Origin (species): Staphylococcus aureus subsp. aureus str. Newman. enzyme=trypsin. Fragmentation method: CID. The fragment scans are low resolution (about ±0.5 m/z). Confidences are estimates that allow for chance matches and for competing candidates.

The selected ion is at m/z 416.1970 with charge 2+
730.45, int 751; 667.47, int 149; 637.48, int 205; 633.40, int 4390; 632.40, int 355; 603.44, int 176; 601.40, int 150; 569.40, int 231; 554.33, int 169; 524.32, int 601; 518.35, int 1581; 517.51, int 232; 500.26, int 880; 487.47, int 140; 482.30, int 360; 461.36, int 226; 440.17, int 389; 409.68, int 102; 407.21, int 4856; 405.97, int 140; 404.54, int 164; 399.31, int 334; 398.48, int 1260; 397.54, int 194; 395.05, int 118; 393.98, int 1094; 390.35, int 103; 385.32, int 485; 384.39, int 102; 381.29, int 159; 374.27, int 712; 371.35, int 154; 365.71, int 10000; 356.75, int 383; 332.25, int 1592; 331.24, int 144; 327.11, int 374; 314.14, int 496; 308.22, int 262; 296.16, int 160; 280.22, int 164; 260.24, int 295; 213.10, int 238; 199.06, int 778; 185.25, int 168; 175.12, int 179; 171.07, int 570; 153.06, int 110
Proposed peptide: TPDGEFR(+10), almost certain
Formula: C29[13C]6H52N6[15N]4O13 | Monoisotopic mass: 830.3798 Da | Precursor mass error: -0.4 ppm | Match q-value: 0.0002 | Protein: Putative septation protein SpoVG (spoVG, A6QEF1) | Residues: 52-58
Fragment ions:
730.45, int 751 "y6+"; 667.47, int 149 "unassigned"; 637.48, int 205 "unassigned"; 633.40, int 4390 "y5+"; 632.40, int 355 "unassigned"; 603.44, int 176 "unassigned"; 601.40, int 150 "unassigned"; 569.40, int 231 "unassigned"; 554.33, int 169 "unassigned"; 524.32, int 601 "unassigned"; 518.35, int 1581 "y4+"; 517.51, int 232 "unassigned"; 500.26, int 880 "b5+"; 487.47, int 140 "unassigned"; 482.30, int 360 "b5-H2O+"; 461.36, int 226 "y3+"; 440.17, int 389 "unassigned"; 409.68, int 102 "unassigned"; 407.21, int 4856 "parent-H2O++"; 405.97, int 140 "unassigned"; 404.54, int 164 "unassigned"; 399.31, int 334 "unassigned"; 398.48, int 1260 "unassigned"; 397.54, int 194 "unassigned"; 395.05, int 118 "unassigned"; 393.98, int 1094 "unassigned"; 390.35, int 103 "unassigned"; 385.32, int 485 "unassigned"; 384.39, int 102 "unassigned"; 381.29, int 159 "unassigned"; 374.27, int 712 "unassigned"; 371.35, int 154 "unassigned"; 365.71, int 10000 "y6++"; 356.75, int 383 "unassigned"; 332.25, int 1592 "y2+"; 331.24, int 144 "unassigned"; 327.11, int 374 "unassigned"; 314.14, int 496 "b3+"; 308.22, int 262 "unassigned"; 296.16, int 160 "unassigned"; 280.22, int 164 "unassigned"; 260.24, int 295 "unassigned"; 213.10, int 238 "unassigned"; 199.06, int 778 "b2+"; 185.25, int 168 "unassigned"; 175.12, int 179 "unassigned"; 171.07, int 570 "a2+"; 153.06, int 110 "unassigned"